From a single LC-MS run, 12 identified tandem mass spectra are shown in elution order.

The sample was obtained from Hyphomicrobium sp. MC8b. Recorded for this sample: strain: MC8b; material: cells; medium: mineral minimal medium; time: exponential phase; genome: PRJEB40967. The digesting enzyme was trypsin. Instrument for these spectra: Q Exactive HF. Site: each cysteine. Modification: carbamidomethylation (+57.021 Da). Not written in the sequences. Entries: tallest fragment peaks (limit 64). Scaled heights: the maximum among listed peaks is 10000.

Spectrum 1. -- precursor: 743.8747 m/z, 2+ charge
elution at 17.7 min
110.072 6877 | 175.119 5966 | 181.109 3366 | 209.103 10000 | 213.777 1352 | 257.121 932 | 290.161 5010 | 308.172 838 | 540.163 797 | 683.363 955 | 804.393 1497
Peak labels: {"175.12": "y1", "804.39": "y6", "209.10": "b2", "308.17": "b3", "290.16": "b3-H2O", "181.11": "a2", "110.07": "immonium H"}
Candidates:
1. HAVFIDQETDRR (90%)
Calculated monoisotopic mass: 1485.7324 Da
Bonds covered: 4 of 11
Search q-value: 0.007
Neutral mass: 1485.735 Da

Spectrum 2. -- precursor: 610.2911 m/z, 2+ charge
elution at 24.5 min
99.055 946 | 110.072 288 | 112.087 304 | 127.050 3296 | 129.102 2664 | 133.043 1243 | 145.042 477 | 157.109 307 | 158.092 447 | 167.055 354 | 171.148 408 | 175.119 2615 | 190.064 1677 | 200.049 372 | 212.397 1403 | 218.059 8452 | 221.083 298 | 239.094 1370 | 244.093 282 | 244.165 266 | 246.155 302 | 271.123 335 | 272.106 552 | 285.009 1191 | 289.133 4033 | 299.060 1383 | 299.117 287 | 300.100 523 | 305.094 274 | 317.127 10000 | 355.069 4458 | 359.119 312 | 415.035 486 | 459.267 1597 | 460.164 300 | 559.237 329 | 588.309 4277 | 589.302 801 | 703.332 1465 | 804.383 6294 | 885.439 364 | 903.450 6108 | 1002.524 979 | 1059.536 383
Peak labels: {"175.12": "y1", "246.16": "y2", "459.27": "y4", "588.31": "y5", "703.33": "y6", "804.38": "y7", "903.45": "y8", "1002.52": "y9", "1059.54": "y10", "218.06": "b2", "317.13": "b3", "157.11": "y1-H2O", "158.09": "y1-NH3", "885.44": "y8-H2O", "200.05": "b2-H2O", "299.12": "b3-H2O", "133.04": "a1", "190.06": "a2", "289.13": "a3", "244.09": "internal-EN", "359.12": "internal-DEN", "460.16": "internal-TDEN", "112.09": "immonium R-NH3"}
Candidates:
1. CGVVTDENVAR (99%)
Calculated monoisotopic mass: 1218.5663 Da
Bonds covered: 9 of 10
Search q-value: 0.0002
Neutral mass: 1218.568 Da

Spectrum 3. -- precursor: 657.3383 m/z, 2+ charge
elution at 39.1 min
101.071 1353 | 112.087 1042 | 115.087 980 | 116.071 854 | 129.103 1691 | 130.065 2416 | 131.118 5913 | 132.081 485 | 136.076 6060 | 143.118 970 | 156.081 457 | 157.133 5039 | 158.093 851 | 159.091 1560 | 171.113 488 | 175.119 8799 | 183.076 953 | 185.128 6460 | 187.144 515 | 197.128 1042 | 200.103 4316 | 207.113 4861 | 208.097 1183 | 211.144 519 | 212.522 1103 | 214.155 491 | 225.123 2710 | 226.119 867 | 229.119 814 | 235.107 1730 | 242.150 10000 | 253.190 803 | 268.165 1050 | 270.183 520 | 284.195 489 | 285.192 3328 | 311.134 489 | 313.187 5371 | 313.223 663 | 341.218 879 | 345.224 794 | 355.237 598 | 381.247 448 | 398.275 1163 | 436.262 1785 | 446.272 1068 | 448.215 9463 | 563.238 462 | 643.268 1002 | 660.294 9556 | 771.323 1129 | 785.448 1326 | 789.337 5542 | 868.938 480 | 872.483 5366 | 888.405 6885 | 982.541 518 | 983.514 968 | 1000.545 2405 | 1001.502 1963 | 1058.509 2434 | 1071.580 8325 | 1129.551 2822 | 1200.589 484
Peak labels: {"175.12": "y1", "448.22": "y4", "563.24": "y5", "660.29": "y6", "789.34": "y7", "888.41": "y8", "1058.51": "y10", "1129.55": "y11", "1200.59": "y12", "185.13": "b2", "313.19": "b4", "158.09": "y1-NH3", "643.27": "y6-NH3", "771.32": "y7-H2O", "157.13": "a2", "285.19": "a4", "143.12": "internal-GL-CO", "171.11": "internal-GL", "200.10": "internal-AAG", "229.12": "internal-VE", "242.15": "internal-AGL", "270.18": "internal-GLV", "341.22": "internal-AGLV", "112.09": "immonium R-NH3"}
Candidates:
1. IAAGLVEPDSGER (99%)
Calculated monoisotopic mass: 1312.6623 Da
Bonds covered: 10 of 12
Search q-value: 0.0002
Neutral mass: 1312.662 Da

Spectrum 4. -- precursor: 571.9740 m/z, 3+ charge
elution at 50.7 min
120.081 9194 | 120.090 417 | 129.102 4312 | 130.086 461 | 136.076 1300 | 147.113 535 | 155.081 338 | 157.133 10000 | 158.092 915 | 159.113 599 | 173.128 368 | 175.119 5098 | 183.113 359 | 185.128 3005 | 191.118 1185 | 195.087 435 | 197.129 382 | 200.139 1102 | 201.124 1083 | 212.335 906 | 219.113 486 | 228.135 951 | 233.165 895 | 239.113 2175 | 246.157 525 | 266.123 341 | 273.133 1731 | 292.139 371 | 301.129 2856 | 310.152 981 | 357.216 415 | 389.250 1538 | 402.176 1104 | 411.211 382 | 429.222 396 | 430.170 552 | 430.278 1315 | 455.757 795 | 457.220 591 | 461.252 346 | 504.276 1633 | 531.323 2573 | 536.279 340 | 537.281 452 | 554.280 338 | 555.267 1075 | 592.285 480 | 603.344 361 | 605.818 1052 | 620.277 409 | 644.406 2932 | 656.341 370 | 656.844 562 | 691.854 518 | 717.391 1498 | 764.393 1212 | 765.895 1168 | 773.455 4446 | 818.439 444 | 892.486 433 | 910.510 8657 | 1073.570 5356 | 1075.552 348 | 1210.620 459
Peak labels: {"175.12": "y1", "246.16": "y2", "430.28": "y4", "531.32": "y5", "644.41": "y6", "773.46": "y7", "910.51": "y8", "455.76": "y8++", "1073.57": "y9", "537.28": "y9++", "1210.62": "y10", "605.82": "y10++", "656.34": "y11++", "691.85": "y12++", "185.13": "b2", "504.28": "b5", "158.09": "y1-NH3", "892.49": "y8-H2O", "157.13": "a2", "191.12": "internal-FA-CO", "219.11": "internal-FA", "239.11": "internal-TH", "273.13": "internal-HY-CO", "292.14": "internal-ATH-H2O", "301.13": "internal-HY", "310.15": "internal-ATH", "402.18": "internal-THY", "430.17": "internal-YHE", "457.22": "internal-FATH", "120.08": "immonium F", "136.08": "immonium Y", "656.84": "y11++ 13C"}
Candidates:
1. ALFATHYHELTALAR (99%)
Calculated monoisotopic mass: 1712.8998 Da
Bonds covered: 12 of 14
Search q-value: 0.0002
Neutral mass: 1712.900 Da

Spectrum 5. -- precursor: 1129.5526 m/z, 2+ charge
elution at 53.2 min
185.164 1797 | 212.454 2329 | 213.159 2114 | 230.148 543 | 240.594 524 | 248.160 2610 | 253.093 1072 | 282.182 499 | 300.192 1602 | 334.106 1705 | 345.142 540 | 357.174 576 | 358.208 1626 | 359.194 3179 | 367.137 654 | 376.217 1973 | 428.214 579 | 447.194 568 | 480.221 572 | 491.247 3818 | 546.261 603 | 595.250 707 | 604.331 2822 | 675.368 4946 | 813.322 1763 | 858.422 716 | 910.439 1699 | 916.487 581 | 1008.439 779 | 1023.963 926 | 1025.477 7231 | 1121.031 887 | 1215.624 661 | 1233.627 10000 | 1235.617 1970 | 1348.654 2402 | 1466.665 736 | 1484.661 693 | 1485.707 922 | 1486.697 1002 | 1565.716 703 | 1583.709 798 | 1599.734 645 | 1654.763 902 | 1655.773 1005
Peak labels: {"248.16": "y2", "376.22": "y3", "491.25": "y4", "604.33": "y5", "675.37": "y6", "1233.63": "y12", "1348.65": "y13", "1485.71": "y14", "1599.73": "y15", "213.16": "b2", "300.19": "b3", "546.26": "b5", "910.44": "b8", "1025.48": "b9", "1484.66": "b14", "1583.71": "b15", "1654.76": "b16", "230.15": "y2-H2O", "358.21": "y3-H2O", "359.19": "y3-NH3", "1215.62": "y12-H2O", "282.18": "b3-H2O", "1008.44": "b9-NH3", "1466.67": "b14-H2O", "1565.72": "b15-H2O", "185.16": "a2", "1121.03": "prec-NH3++", "253.09": "internal-HD", "334.11": "internal-SMD", "345.14": "internal-DQT", "357.17": "internal-LDQ", "367.14": "internal-NHD", "428.21": "internal-ALDQ", "480.22": "internal-DLNH", "1655.77": "b16 13C"}
Candidates:
1. LVSMDLNHDP[+15.9949]ASSTVALDQTK (99%)
Calculated monoisotopic mass: 2257.0896 Da
Bonds covered: 13 of 20
Neutral mass: 2257.091 Da

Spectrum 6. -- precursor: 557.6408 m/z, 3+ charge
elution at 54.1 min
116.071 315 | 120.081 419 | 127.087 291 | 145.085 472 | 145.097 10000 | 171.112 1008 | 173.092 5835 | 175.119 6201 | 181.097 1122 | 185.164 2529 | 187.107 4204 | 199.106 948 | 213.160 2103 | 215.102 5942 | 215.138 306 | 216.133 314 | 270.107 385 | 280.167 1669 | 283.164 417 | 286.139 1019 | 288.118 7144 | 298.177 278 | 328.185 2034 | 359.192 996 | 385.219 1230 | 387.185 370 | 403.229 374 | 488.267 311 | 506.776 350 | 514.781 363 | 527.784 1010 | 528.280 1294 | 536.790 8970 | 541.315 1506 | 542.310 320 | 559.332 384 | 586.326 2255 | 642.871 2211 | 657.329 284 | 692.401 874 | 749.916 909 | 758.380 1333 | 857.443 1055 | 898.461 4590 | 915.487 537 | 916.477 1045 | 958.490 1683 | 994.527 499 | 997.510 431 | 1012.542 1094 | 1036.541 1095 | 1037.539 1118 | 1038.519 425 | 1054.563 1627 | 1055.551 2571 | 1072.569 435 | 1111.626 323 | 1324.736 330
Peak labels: {"175.12": "y1", "403.23": "y3", "559.33": "y4", "280.17": "y4++", "488.27": "y8++", "1072.57": "y9", "536.79": "y9++", "586.33": "y10++", "642.87": "y11++", "692.40": "y12++", "749.92": "y13++", "173.09": "b2", "288.12": "b3", "387.19": "b4", "385.22": "y3-H2O", "541.32": "y4-H2O", "542.31": "y4-NH3", "657.33": "y5-NH3", "758.38": "y6-NH3", "857.44": "y7-NH3", "958.49": "y8-NH3", "1054.56": "y9-H2O", "1055.55": "y9-NH3", "527.78": "y9-H2O++", "528.28": "y9-NH3++", "270.11": "b3-H2O", "145.10": "a2", "359.19": "a4", "171.11": "internal-PT-CO", "181.10": "internal-PT-H2O", "185.16": "internal-VL-CO", "187.11": "internal-DV-CO", "199.11": "internal-PT", "213.16": "internal-VL", "215.10": "internal-DV", "286.14": "internal-ADV", "298.18": "internal-VPT", "328.19": "internal-DVL"}
Candidates:
1. TADVLVPTVTDRIDR (99%)
Calculated monoisotopic mass: 1669.8999 Da
Bonds covered: 9 of 14
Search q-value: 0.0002
Neutral mass: 1669.901 Da

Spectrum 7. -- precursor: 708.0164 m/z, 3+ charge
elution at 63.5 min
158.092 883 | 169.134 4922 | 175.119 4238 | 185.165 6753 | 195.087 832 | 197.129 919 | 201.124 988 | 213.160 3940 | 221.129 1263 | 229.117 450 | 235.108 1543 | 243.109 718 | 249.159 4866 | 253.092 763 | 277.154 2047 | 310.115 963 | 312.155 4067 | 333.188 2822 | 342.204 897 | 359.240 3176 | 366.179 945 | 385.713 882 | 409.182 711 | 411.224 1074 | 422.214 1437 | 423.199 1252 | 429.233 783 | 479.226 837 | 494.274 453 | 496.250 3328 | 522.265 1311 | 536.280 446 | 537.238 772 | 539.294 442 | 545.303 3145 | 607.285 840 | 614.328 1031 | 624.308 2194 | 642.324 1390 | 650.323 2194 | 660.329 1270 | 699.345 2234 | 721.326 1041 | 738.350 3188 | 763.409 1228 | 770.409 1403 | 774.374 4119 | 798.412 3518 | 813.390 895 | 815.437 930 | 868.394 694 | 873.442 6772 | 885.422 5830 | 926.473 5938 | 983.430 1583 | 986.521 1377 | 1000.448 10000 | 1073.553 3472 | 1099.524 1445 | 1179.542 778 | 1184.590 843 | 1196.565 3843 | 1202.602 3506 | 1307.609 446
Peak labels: {"175.12": "y1", "333.19": "y3", "496.25": "y4", "624.31": "y5", "738.35": "y6", "885.42": "y7", "1000.45": "y8", "1099.52": "y9", "1196.57": "y10", "277.15": "b2", "642.32": "b5", "699.35": "b6", "798.41": "b7", "926.47": "b8", "158.09": "y1-NH3", "479.23": "y4-NH3", "607.29": "y5-NH3", "721.33": "y6-NH3", "868.39": "y7-NH3", "1179.54": "y10-NH3", "1307.61": "y11-NH3", "249.16": "a2", "614.33": "a5", "169.13": "internal-PV-CO", "195.09": "internal-HG", "197.13": "internal-PV", "201.12": "internal-LD-CO", "229.12": "internal-LD", "243.11": "internal-NQ", "253.09": "internal-DH", "310.12": "internal-DHG", "312.16": "internal-PVD", "342.20": "internal-LLD", "366.18": "internal-LDH", "409.18": "internal-DHGV", "422.21": "internal-HGVQ", "423.20": "internal-LDHG"}
Candidates:
1. YLLDHGVQPVDFNQYGTR (99%)
Calculated monoisotopic mass: 2121.0280 Da
Bonds covered: 13 of 17
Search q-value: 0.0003
Neutral mass: 2121.027 Da

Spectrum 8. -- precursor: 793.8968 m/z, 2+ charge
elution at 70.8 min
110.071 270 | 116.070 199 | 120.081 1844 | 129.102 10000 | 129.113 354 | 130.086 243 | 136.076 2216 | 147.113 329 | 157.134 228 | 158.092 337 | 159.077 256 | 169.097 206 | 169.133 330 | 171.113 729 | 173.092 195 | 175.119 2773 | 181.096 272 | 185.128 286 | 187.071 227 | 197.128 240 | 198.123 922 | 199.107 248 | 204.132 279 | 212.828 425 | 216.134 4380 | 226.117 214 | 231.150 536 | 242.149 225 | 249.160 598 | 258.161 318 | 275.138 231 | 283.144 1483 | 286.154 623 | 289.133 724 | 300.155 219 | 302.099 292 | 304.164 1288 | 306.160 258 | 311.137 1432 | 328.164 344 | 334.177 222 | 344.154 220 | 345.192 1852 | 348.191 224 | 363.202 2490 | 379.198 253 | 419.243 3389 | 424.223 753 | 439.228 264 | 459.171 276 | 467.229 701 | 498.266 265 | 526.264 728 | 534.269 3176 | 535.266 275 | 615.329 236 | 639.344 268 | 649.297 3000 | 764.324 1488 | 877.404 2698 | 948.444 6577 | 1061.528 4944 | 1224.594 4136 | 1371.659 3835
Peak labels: {"175.12": "y1", "306.16": "y2", "419.24": "y3", "534.27": "y4", "649.30": "y5", "764.32": "y6", "877.40": "y7", "948.44": "y8", "1061.53": "y9", "1224.59": "y10", "1371.66": "y11", "216.13": "b2", "363.20": "b3", "526.26": "b4", "639.34": "b5", "158.09": "y1-NH3", "289.13": "y2-NH3", "198.12": "b2-H2O", "199.11": "b2-NH3", "345.19": "b3-H2O", "157.13": "internal-LA-CO", "185.13": "internal-LA", "283.14": "internal-FY-CO", "300.16": "internal-ALD", "311.14": "internal-FY", "348.19": "internal-YLA", "424.22": "internal-FYL", "459.17": "internal-LDDD", "120.08": "immonium F", "129.11": "immonium R", "136.08": "immonium Y"}
Candidates:
1. SKFYLALDDDLMR (99%)
Calculated monoisotopic mass: 1585.7810 Da
Bonds covered: 11 of 12
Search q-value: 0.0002
Neutral mass: 1585.779 Da

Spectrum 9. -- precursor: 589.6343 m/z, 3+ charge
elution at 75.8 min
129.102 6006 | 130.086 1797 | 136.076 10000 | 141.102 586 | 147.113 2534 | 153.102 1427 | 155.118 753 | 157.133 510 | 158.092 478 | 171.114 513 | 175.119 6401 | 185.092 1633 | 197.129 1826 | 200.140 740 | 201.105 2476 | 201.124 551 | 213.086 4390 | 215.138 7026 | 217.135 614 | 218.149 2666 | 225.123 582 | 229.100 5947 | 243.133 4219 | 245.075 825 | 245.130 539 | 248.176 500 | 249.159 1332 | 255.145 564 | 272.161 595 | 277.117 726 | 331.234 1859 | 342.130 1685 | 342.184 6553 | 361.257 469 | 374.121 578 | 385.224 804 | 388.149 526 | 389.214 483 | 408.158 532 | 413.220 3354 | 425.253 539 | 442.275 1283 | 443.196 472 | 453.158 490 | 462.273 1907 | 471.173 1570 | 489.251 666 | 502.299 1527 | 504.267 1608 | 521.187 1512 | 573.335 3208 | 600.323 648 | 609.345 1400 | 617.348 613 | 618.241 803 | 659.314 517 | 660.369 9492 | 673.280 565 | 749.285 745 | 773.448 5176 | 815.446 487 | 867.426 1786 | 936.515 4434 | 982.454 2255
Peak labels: {"147.11": "y1", "218.15": "y2", "331.23": "y3", "462.27": "y4", "609.35": "y5", "867.43": "y7", "982.45": "y8", "504.27": "b4", "617.35": "b5", "129.10": "y1-H2O", "130.09": "y1-NH3", "200.14": "y2-H2O", "201.12": "y2-NH3", "600.32": "b5-NH3", "248.18": "a2"}
Candidates:
1. KFPMLAPDEEFMLAK (99%)
Calculated monoisotopic mass: 1765.8783 Da
Bonds covered: 9 of 14
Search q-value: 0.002
Neutral mass: 1765.881 Da
Likely also present: ELYLSALVDR/2 at m/z 589.82, with y1 175.12, b2 243.13, y3 389.21, y4 502.30, y5 573.34, y6 660.37, y7 773.45, y8 936.52

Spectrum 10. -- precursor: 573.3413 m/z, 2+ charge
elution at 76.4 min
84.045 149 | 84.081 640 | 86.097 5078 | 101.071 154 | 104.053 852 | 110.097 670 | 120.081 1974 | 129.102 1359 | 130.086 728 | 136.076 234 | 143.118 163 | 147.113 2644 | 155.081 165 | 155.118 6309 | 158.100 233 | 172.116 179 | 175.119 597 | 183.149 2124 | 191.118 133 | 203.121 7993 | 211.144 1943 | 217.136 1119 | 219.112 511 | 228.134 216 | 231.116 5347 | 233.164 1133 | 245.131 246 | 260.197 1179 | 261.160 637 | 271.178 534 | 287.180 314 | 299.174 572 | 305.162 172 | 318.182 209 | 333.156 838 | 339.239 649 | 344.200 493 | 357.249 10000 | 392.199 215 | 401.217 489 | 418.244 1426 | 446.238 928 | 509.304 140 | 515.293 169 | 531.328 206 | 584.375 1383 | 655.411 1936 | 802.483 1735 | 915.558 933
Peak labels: {"147.11": "y1", "260.20": "y2", "357.25": "y3", "584.38": "y6", "655.41": "y7", "802.48": "y8", "915.56": "y9", "231.12": "b2", "344.20": "b3", "129.10": "y1-H2O", "130.09": "y1-NH3", "339.24": "y3-H2O", "515.29": "y10-NH3++", "203.12": "a2", "183.15": "internal-IP-CO", "191.12": "internal-FA-CO", "211.14": "internal-IP", "217.14": "internal-MI-CO", "219.11": "internal-FA", "228.13": "internal-GGI", "233.16": "internal-IF-CO", "245.13": "internal-MI", "261.16": "internal-IF", "299.17": "internal-AGGI", "333.16": "internal-FAGG", "392.20": "internal-MIF", "84.08": "immonium K-NH3", "86.10": "immonium L/I", "104.05": "immonium M", "120.08": "immonium F"}
Candidates:
1. VMIFAGGIPLK (99%)
Calculated monoisotopic mass: 1144.6678 Da
Bonds covered: 7 of 10
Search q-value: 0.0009
Neutral mass: 1144.668 Da

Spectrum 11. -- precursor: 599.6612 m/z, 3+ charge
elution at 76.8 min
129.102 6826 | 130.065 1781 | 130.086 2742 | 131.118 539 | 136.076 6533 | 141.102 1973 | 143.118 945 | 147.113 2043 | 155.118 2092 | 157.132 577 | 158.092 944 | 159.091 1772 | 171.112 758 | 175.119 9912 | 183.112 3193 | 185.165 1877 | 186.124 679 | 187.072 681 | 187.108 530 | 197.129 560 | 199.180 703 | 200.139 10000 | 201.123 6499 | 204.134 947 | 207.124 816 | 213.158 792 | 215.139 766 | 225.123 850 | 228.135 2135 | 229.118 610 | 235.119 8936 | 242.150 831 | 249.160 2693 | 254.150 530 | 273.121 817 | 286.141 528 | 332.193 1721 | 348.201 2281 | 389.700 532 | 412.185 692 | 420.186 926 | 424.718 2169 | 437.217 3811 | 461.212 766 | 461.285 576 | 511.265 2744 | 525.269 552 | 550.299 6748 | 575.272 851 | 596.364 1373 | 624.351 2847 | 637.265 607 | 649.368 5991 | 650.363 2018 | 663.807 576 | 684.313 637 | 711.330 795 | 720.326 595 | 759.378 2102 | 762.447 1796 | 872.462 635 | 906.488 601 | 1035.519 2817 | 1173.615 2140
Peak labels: {"175.12": "y1", "437.22": "y3", "550.30": "y4", "649.37": "y5", "762.45": "y6", "1173.62": "y11", "511.27": "b4", "624.35": "b5", "906.49": "b9", "1035.52": "b10", "158.09": "y1-NH3", "273.12": "y2-NH3", "420.19": "y3-NH3", "249.16": "a2", "348.20": "internal-LPH", "412.19": "internal-PAGGE", "461.29": "internal-LPHL", "525.27": "internal-PAGGEI", "136.08": "immonium Y"}
Candidates:
1. YLPHLPAGGEIVIFDR (99%)
Calculated monoisotopic mass: 1795.9621 Da
Bonds covered: 8 of 15
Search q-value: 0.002
Neutral mass: 1795.962 Da

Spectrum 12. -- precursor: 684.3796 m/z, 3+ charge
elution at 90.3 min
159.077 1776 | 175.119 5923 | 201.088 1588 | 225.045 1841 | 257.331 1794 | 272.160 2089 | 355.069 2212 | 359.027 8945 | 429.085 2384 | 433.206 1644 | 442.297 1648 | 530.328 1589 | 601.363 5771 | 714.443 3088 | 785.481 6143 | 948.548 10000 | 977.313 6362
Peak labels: {"175.12": "y1", "530.33": "y4", "601.36": "y5", "714.44": "y6", "785.48": "y7", "948.55": "y8", "159.08": "b2", "272.16": "b3", "201.09": "internal-AE"}
Candidates:
1. SAIIAFSAQDVYALAELIR (90%)
Calculated monoisotopic mass: 2050.1099 Da
Bonds covered: 8 of 18
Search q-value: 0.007
Neutral mass: 2050.117 Da